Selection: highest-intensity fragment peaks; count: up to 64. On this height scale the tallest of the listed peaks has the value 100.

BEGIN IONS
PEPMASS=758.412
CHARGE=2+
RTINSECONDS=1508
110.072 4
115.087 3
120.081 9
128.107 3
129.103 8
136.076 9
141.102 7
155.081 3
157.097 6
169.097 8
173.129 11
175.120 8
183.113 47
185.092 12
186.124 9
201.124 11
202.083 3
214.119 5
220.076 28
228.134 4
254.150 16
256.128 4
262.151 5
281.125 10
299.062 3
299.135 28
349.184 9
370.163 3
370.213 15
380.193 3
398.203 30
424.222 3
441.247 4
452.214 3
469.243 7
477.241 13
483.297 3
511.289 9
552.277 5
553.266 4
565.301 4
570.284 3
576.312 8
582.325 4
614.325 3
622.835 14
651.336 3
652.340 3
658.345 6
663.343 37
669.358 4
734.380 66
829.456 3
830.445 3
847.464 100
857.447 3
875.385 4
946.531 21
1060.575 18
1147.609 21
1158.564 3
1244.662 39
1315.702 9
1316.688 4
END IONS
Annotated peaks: 175.120 = y1 +R; 262.151 = y2 +S; 349.184 = y3 +S; 477.241 = y4 +Q; 576.312 = y5 +V; 663.343 = y6 +S; 734.380 = y7 +A; 847.464 = y8 +L; 946.531 = y9 +V; 1060.575 = y10 +N; 1147.609 = y11 +S; 1244.662 = y12 +P; 622.835 = y12^2; 1315.702 = y13 +A; 201.124 = b2 +VT; 570.284 = b6; 669.358 = b7 +V; 829.456 = y8-H2O; 830.445 = y8-NH3; 565.301 = y11-H2O^2; 614.325 = y12-NH3^2; 183.113 = b2-H2O; 254.150 = b3-H2O; 552.277 = b6-H2O; 553.266 = b6-NH3; 173.129 = a2; 141.102 = internal AP-CO; 157.097 = internal PS-CO; 169.097 = internal AP; 185.092 = internal PS; 186.124 = internal NV-CO; 202.083 = internal SN; 214.119 = internal NV; 228.134 = internal VQ; 256.128 = internal APS; 281.125 = internal PSN-H2O; 299.135 = internal PSN; 398.203 = internal PSNV; 511.289 = internal PSNVL; 582.325 = internal PSNVLA
Best candidate: VTAPSNVLASVQSSR - near certain, 99%
Modifications: none
Elemental formula: C63H110N20O23
Cleavages seen: 13 of 14
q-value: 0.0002
Observed mass: 1514.809 Da
Order not fixed by the main ion series: V1-T2

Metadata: In terms of species, the sample is from Toxoplasma gondii RH. Conditions of this sample: strain: RH TIR1; material: tachyzoites grown in human foreskin fibroblasts; genotype: parental (RHTIR1); treatment: no auxin (IAA); time: 48 h post-infection; extract: anti-HA immunoprecipitate. The protein sample was treated with trypsin for digestion. For these measurements the instrument was Q Exactive HF and fragmentation was done by HCD.